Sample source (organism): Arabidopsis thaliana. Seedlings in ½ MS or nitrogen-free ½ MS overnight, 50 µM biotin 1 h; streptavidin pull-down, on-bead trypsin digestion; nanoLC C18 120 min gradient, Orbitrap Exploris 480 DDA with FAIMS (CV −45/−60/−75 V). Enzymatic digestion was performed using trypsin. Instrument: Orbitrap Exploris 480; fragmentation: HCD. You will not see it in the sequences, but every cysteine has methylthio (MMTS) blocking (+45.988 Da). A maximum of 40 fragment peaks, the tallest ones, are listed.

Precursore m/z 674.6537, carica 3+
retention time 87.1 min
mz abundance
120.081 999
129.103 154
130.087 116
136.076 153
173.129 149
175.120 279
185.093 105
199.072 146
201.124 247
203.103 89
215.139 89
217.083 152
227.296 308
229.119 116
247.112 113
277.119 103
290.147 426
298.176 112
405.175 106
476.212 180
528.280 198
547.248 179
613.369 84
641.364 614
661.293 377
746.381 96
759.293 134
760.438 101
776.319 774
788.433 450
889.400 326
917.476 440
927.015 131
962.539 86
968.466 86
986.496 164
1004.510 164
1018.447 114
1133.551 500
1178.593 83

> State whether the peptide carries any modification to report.
No.

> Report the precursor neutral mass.
Neutral mass: 2020.939 Da; formula: (m/z − 1.00728) × 3.

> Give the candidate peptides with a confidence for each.
RLEELFESEIDNAADDR
Estimated confidence: 0.99
Other contenders: -

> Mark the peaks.
ion	m/z
y1+	175.120
y2+	290.147
y3+	405.175
y4+	476.212
y5+	547.248
y6+	661.293
y7+	776.319
y8+	889.400
y9+	1018.447
b4+	528.280
b5+	641.364
b6+	788.433
b7+	917.476
b8+	1004.510
b9+	1133.551
y7-NH3+	759.293
b8-H2O+	986.496
a5+	613.369
a6+	760.438
internal ES-H2O	199.072
internal ID-CO	201.124
internal ES	217.083
internal ID	229.119
internal FE	277.119
immonium F	120.081

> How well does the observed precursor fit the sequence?
By calculation the m/z is 674.6519, which means an error of +2.7 ppm.

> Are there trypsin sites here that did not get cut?
The number of missed sites is 1: after R1.